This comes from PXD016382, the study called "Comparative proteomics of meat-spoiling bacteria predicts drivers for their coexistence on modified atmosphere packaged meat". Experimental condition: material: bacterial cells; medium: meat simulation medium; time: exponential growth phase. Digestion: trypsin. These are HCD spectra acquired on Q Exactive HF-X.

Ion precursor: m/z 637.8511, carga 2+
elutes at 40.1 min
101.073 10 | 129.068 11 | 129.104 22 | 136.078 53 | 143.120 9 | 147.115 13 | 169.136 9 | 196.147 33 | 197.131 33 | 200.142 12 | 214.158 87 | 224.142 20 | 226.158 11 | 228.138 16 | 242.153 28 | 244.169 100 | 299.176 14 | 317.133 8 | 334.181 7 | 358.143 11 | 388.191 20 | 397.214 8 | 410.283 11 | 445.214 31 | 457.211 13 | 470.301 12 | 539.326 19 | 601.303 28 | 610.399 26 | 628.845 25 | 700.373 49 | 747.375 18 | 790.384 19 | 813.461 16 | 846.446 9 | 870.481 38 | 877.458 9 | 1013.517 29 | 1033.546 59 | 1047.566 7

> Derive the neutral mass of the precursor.
Evaluating 2 × (m/z − 1.00728) gives 1273.688 Da.

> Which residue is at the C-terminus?
K, that is, lysine.

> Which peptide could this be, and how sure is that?
* QIYGIVNQDPK 0.99

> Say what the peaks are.
147.115 y(1), 244.169 y(2), 601.303 y(5), 700.373 y(6), 813.461 y(7), 870.481 y(8), 1033.546 y(9), 242.153 b(2), 129.104 y(1)-H2O, 226.158 y(2)-H2O, 224.142 b(2)-H2O, 388.191 b(3)-NH3, 445.214 b(4)-NH3, 1013.517 b(9)-H2O, 101.073 a(1), 214.158 a(2), 628.845 parent-H2O^2+, 334.181 int. IYG, 358.143 int. NQD, 457.211 int. VNQD, 136.078 Imm-Y

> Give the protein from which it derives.
5-bromo-4-chloroindolyl phosphate hydrolysis protein (BTBSAS_110110, A0A291BZH7, Brochothrix thermosphacta), residues 112 to 122.

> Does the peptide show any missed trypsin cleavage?
The peptide contains none.

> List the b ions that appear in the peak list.
b2.